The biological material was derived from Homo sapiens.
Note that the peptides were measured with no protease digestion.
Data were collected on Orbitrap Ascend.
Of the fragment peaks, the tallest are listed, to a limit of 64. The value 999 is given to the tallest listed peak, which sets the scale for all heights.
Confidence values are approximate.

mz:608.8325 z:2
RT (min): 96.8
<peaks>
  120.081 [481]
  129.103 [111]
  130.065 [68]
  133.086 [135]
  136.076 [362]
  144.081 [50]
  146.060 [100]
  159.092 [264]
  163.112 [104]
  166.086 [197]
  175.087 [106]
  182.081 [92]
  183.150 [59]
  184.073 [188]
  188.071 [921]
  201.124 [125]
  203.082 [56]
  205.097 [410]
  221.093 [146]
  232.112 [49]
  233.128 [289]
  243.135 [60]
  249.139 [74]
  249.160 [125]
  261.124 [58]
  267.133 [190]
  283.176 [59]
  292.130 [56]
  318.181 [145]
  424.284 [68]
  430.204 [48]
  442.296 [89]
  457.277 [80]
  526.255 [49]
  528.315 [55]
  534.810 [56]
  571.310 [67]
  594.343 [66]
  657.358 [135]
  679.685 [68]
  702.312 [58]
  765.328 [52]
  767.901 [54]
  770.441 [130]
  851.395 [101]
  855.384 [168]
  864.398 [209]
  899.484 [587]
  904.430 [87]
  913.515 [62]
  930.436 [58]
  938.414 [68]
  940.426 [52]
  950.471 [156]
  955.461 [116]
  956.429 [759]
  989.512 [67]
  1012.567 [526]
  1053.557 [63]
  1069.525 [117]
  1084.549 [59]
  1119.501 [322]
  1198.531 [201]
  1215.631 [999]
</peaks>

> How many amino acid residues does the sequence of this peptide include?
Peptide length = 10 residues.

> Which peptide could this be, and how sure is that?
KTQVAELELW
Confidence: 99%

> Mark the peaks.
imm W 159.092; y1 205.097; y2 318.181; b4 457.277; b5 528.315; b6 657.358; b7 770.441; b8 899.484; b9 1012.567

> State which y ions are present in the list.
y1 and y2.

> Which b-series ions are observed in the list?
b4, b5, b6, b7, b8 and b9.